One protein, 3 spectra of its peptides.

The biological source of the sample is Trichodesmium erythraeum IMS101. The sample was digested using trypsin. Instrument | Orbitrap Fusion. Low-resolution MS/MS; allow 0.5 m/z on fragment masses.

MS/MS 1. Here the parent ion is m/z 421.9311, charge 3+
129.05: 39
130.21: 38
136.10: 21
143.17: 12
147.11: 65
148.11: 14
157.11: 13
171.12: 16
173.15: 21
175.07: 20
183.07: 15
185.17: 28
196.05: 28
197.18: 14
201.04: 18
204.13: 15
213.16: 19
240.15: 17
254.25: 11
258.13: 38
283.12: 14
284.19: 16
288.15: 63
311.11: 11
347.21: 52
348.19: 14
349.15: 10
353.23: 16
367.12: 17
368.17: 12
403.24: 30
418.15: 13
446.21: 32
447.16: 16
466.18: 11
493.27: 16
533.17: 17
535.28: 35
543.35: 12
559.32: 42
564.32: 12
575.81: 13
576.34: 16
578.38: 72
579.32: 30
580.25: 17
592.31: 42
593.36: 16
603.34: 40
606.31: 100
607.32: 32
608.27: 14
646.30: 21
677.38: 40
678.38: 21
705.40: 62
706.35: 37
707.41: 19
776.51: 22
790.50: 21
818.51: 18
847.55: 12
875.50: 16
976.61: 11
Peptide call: LPRPAAVLVAEK
Confidence: confident, 99%
Peak labels:
129.05: 39 y1-H2O
130.21: 38 unknown
136.10: 21 unknown
143.17: 12 unknown
147.11: 65 y1
148.11: 14 unknown
157.11: 13 unknown
171.12: 16 unknown
173.15: 21 unknown
175.07: 20 unknown
183.07: 15 a2
185.17: 28 unknown
196.05: 28 unknown
197.18: 14 unknown
201.04: 18 unknown
204.13: 15 unknown
213.16: 19 unknown
240.15: 17 unknown
254.25: 11 unknown
258.13: 38 unknown
283.12: 14 unknown
284.19: 16 unknown
288.15: 63 unknown
311.11: 11 unknown
347.21: 52 y3
348.19: 14 unknown
349.15: 10 unknown
353.23: 16 b7²⁺
367.12: 17 b3
368.17: 12 unknown
403.24: 30 unknown
418.15: 13 unknown
446.21: 32 y4
447.16: 16 unknown
466.18: 11 unknown
493.27: 16 unknown
533.17: 17 unknown
535.28: 35 b5
543.35: 12 unknown
559.32: 42 y5
564.32: 12 unknown
575.81: 13 unknown
576.34: 16 y11²⁺
578.38: 72 unknown
579.32: 30 unknown
580.25: 17 unknown
592.31: 42 unknown
593.36: 16 unknown
603.34: 40 unknown
606.31: 100 b6
607.32: 32 b6+i
608.27: 14 unknown
646.30: 21 unknown
677.38: 40 unknown
678.38: 21 unknown
705.40: 62 b7
706.35: 37 unknown
707.41: 19 unknown
776.51: 22 unknown
790.50: 21 unknown
818.51: 18 b8
847.55: 12 unknown
875.50: 16 unknown
976.61: 11 unknown

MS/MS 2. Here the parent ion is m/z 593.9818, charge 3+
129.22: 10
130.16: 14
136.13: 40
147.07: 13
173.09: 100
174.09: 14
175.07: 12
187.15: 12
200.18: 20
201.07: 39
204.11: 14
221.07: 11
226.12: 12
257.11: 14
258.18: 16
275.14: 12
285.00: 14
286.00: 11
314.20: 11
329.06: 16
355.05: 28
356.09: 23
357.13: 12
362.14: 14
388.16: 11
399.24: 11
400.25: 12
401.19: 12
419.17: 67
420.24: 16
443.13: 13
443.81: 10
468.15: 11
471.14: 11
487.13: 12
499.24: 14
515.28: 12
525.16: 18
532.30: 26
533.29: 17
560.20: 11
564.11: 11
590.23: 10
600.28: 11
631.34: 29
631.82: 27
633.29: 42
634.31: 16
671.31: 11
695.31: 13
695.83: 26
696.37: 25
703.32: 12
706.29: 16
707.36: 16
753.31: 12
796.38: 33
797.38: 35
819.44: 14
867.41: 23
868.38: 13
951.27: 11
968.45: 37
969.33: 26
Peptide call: SIIGPAC[Carbamidomethyl]ITAYTIGSQK
Confidence: confident, 99%
Peak labels:
129.22: 10 unknown
130.16: 14 unknown
136.13: 40 Imm-Y
147.07: 13 y1
173.09: 100 a2
174.09: 14 unknown
175.07: 12 unknown
187.15: 12 unknown
200.18: 20 unknown
201.07: 39 b2
204.11: 14 unknown
221.07: 11 unknown
226.12: 12 unknown
257.11: 14 y2-H2O
258.18: 16 unknown
275.14: 12 y2
285.00: 14 unknown
286.00: 11 unknown
314.20: 11 b3
329.06: 16 unknown
355.05: 28 unknown
356.09: 23 unknown
357.13: 12 unknown
362.14: 14 y3
388.16: 11 unknown
399.24: 11 unknown
400.25: 12 unknown
401.19: 12 y4-H2O
419.17: 67 y4
420.24: 16 y4+i
443.13: 13 unknown
443.81: 10 unknown
468.15: 11 b5
471.14: 11 unknown
487.13: 12 unknown
499.24: 14 unknown
515.28: 12 y5-NH3
525.16: 18 unknown
532.30: 26 y5
533.29: 17 unknown
560.20: 11 unknown
564.11: 11 unknown
590.23: 10 unknown
600.28: 11 unknown
631.34: 29 unknown
631.82: 27 unknown
633.29: 42 y6
634.31: 16 y6+i
671.31: 11 a7
695.31: 13 unknown
695.83: 26 unknown
696.37: 25 unknown
703.32: 12 unknown
706.29: 16 unknown
707.36: 16 unknown
753.31: 12 b15²⁺
796.38: 33 y7
797.38: 35 unknown
819.44: 14 unknown
867.41: 23 y8
868.38: 13 y8+i
951.27: 11 unknown
968.45: 37 y9
969.33: 26 y9+i

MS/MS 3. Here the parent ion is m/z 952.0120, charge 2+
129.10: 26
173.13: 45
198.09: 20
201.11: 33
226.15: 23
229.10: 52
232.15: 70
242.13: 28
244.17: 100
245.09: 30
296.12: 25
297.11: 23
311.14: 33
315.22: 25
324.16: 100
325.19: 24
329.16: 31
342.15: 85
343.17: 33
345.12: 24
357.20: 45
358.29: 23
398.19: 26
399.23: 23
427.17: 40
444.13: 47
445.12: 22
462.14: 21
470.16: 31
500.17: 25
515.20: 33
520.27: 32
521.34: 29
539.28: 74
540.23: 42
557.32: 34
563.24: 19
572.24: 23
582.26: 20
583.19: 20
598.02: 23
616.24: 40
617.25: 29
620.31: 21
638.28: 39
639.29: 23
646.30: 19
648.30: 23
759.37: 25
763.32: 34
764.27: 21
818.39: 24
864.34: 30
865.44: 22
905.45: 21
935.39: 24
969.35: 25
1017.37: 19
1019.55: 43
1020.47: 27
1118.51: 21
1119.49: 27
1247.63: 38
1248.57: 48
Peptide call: [Acetyl]-VSIQSVEVNSGLQYLPK
Confidence: confident, 99%
Peak labels:
129.10: 26 y1-H2O
173.13: 45 unknown
198.09: 20 unknown
201.11: 33 a2
226.15: 23 y2-H2O
229.10: 52 b2
232.15: 70 unknown
242.13: 28 unknown
244.17: 100 y2
245.09: 30 unknown
296.12: 25 unknown
297.11: 23 unknown
311.14: 33 unknown
315.22: 25 unknown
324.16: 100 b3-H2O
325.19: 24 unknown
329.16: 31 unknown
342.15: 85 b3
343.17: 33 unknown
345.12: 24 unknown
357.20: 45 y3
358.29: 23 unknown
398.19: 26 unknown
399.23: 23 unknown
427.17: 40 unknown
444.13: 47 unknown
445.12: 22 unknown
462.14: 21 unknown
470.16: 31 b4
500.17: 25 unknown
515.20: 33 unknown
520.27: 32 y4
521.34: 29 unknown
539.28: 74 b5-H2O
540.23: 42 unknown
557.32: 34 b5
563.24: 19 unknown
572.24: 23 unknown
582.26: 20 unknown
583.19: 20 unknown
598.02: 23 unknown
616.24: 40 unknown
617.25: 29 unknown
620.31: 21 unknown
638.28: 39 b6-H2O
639.29: 23 unknown
646.30: 19 unknown
648.30: 23 y5
759.37: 25 unknown
763.32: 34 unknown
764.27: 21 unknown
818.39: 24 y7
864.34: 30 unknown
865.44: 22 unknown
905.45: 21 y8
935.39: 24 unknown
969.35: 25 unknown
1017.37: 19 unknown
1019.55: 43 y9
1020.47: 27 y9+i
1118.51: 21 y10
1119.49: 27 unknown
1247.63: 38 y11
1248.57: 48 unknown

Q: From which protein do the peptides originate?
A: Diaminopimelate decarboxylase (lysA, Q112C4).

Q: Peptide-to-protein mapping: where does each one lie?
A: VSIQSVEVNSGLQYLPK (2-18), SIIGPACITAYTIGSQK (325-341), LPRPAAVLVAEK (432-443).

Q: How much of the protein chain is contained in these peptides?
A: 46 of 475 residues (10%).